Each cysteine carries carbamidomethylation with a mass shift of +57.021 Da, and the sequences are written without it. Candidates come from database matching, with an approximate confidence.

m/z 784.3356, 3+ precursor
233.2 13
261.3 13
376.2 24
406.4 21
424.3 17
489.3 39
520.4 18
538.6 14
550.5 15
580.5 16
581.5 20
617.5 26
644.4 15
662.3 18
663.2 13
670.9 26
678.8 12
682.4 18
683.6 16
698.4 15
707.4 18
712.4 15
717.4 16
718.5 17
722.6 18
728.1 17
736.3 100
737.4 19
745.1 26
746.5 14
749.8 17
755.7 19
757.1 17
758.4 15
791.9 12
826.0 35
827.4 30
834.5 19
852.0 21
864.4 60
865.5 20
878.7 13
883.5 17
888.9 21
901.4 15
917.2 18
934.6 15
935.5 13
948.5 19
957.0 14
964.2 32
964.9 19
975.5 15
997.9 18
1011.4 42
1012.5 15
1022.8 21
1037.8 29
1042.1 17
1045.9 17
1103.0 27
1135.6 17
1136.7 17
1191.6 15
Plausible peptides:
* FIYGGCQGNN[Deamidated]NNFQSENVCK, probability 0.35
* FIYGGCQGN[Deamidated]NNNFQSENVCK, probability 0.25
* FIYGGCQGNNN[Deamidated]NFQSENVCK, probability 0.15
* FIYGGCQGNNNN[Deamidated]FQSENVCK, probability 0.15
The fragments leave the site open.
Neutral mass: 2349.985 Da
Matched peaks for the first candidate: 736.3 y6+ | 864.4 y7+ | 1011.4 y8+ | 826.0 b7+ | 964.2 y17++ | 827.4 y14++ | 670.9 b12++ | 852.0 b15++ | 865.5 y7+ iso1 | 737.4 y6+ iso1 | 520.4 y4+ or b5-H2O+ | 1045.9 y18++ | 424.3 b3+ | 883.5 b8+ | 698.4 b6+ | 1012.5 y8+ iso1 | 233.2 a2+

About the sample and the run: Source species: Sus scrofa domesticus. The study characterises the proteomes of boar epididymal spermatozoa, ejaculated spermatozoa and seminal plasma to identify seminal plasma proteins bound to ejaculated sperm. Pooled samples from several boars were separated by SDS-PAGE into 20 gel bands each, and each band was analysed by nanoLC-MS/MS, in technical triplicate for the sperm samples. Conditions of this sample: strain: Pietrain; material: epididymal spermatozoa; health: mature fertile; fraction: gel band 18; extract: SDS extraction, SDS-PAGE in-gel tryptic digest. Digestion was done with trypsin. Acquisition details: instrument LTQ Orbitrap Velos, fragmentation CID. MS2 resolution: low (0.5 m/z tolerance).